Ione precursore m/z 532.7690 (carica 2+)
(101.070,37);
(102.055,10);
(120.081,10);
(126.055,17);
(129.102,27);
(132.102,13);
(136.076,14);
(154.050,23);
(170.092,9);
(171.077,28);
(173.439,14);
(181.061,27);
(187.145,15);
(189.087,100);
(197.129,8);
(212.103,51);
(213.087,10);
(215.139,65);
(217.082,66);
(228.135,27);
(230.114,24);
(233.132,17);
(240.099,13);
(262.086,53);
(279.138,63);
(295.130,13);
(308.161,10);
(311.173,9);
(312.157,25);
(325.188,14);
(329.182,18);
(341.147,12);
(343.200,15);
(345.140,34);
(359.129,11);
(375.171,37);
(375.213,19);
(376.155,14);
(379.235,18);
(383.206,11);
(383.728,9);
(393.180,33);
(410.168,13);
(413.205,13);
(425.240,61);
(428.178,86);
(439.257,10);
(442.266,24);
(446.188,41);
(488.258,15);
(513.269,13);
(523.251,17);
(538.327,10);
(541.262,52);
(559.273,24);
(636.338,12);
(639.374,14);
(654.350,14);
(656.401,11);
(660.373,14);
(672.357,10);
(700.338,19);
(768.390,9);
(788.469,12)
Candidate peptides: {"SEQTILNM[Oxidation]I": 0.99}
Mods: oxidation on M8 | Elemental formula: C44H77N11O17S | Mass error: +1.4 ppm | Explained intensity: 52% | Bonds covered: 7 of 8 | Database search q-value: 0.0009 | Species: Homo sapiens | Measured neutral mass: 1063.523 Da | Stretches of unproven order: S1-E2
Fragment matches:
- a2, 189.087
- b4-H2O, 428.178
- b2, 217.082
- y2-CH4SO, 215.139
- y2, 279.138
- b5-H2O, 541.262
- b4, 446.188
- y3-H2O, 375.171
- Imm-Q, 101.070
- b3, 345.140
- y3, 393.180
- y4-CH4SO, 442.266
- b5, 559.273
- y3-CH4SO, 329.182
- int(QTI), 343.200
- y4-H2O, 488.258
- y3-NH3, 376.155
- int(QTI-H2O), 325.188
- b6-H2O, 654.350
- y1, 132.102
- y6-CH4SO, 656.401
- Imm-E, 102.055
- b6, 672.357
- b7-H2O, 768.390

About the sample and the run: The sample under study is from Homo sapiens. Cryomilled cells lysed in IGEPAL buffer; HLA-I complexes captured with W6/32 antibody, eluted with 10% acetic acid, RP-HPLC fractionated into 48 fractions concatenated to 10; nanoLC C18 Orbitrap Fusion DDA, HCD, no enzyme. The workflow contained no protease digestion step. Mass spectrometer: Orbitrap Fusion.